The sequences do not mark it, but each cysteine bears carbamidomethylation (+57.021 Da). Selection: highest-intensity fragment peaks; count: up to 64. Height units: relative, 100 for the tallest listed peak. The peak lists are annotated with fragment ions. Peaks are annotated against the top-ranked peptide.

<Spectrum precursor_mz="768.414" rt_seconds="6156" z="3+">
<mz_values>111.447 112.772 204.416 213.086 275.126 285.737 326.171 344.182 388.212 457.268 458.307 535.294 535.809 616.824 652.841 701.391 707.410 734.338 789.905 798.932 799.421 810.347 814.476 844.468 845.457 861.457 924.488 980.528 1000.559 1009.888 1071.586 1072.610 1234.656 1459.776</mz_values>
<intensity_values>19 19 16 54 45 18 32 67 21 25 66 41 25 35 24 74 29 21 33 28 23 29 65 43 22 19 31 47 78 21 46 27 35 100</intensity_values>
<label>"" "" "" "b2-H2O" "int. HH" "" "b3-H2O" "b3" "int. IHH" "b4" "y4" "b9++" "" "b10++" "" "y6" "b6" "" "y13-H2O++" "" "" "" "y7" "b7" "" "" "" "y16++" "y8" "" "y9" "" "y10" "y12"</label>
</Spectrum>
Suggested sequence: [Acetyl]-STLLIHHPQYAWLQDLGLR (99%)
PTMs: acetylation on the N-terminus
Chemical formula: C107H163N29O28
Matched intensity: 73%
Cleavages seen: 10 of 18
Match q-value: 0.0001
From protein: Alpha-aminoadipic semialdehyde dehydrogenase (Aldh7a1, Q64057)
Protein's organism: Rattus norvegicus
Order taken from the database: S1-L3, I5-H6, P8-Q9, Q14-D15, L16-R19

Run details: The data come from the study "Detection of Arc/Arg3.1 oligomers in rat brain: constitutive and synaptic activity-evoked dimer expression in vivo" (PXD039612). Origin (species): Rattus norvegicus. The sample was digested using trypsin. Fragmentation was carried out by HCD, with Orbitrap Exploris 480 as the instrument.